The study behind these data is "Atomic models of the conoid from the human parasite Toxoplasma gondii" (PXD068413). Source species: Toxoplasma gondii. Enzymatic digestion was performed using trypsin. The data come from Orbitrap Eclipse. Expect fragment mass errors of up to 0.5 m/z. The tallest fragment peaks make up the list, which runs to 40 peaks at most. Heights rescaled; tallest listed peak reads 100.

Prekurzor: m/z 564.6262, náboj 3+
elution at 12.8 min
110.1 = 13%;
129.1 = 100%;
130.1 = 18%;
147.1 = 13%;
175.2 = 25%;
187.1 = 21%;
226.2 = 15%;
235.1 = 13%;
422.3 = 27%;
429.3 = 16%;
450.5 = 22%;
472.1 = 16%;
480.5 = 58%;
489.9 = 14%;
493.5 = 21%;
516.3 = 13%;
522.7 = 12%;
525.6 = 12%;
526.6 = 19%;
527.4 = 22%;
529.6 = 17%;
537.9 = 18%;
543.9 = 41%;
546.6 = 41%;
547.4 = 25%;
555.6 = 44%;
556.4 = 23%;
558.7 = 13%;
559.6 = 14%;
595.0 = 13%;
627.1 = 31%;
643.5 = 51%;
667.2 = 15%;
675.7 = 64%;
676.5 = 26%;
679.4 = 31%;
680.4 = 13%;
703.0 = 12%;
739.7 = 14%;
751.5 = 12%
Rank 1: DVKPHNVM(ox)IDHSKR
Confidence in the match: fair
Competing matches: KKHLGDFDAAEPHAR (speculative)
More than one peptide fits the precursor and some of the fragments.
Observed mass: 1690.857 Da
Labelled peaks (top candidate):
110.1 → imm. H
175.2 → y1
187.1 → a2
422.3 → b4-H2O
493.5 → y12+++
526.6 → y13+++
527.4 → y4
627.1 → y10++
675.7 → y11++
739.7 → y12++